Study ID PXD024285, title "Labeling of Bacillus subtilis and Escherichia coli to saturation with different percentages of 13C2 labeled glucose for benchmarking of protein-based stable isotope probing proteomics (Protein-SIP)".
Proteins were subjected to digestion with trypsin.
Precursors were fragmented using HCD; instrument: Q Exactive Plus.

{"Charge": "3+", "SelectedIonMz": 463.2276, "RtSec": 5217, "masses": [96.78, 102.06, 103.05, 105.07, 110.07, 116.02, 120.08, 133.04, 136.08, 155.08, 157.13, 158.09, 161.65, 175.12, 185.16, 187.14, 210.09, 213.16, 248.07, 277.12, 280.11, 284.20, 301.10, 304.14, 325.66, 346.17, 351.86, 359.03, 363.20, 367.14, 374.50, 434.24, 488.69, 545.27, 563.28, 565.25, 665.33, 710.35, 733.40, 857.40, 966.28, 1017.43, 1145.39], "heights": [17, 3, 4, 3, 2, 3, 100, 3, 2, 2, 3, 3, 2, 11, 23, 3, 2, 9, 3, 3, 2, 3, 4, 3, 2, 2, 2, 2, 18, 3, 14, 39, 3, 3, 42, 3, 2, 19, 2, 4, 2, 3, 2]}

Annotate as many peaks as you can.
175.12 [y1], 363.20 [y3], 434.24 [y4], 563.28 [y5], 710.35 [y6], 857.40 [y7], 213.16 [b2], 284.20 [b3], 158.09 [y1-NH3], 346.17 [y3-NH3], 545.27 [y5-H2O], 185.16 [a2], 248.07 [int(SC(cam))], 277.12 [int(FE)], 102.06 [immonium E], 120.08 [immonium F], 133.04 [immonium C(cam)]

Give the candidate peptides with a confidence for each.
VIASC(cam)FFEASTR 99%

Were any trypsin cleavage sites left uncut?
No missed sites.

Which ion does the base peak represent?
m/z 120.08 is due to immonium F, that is, the immonium ion of phenylalanine.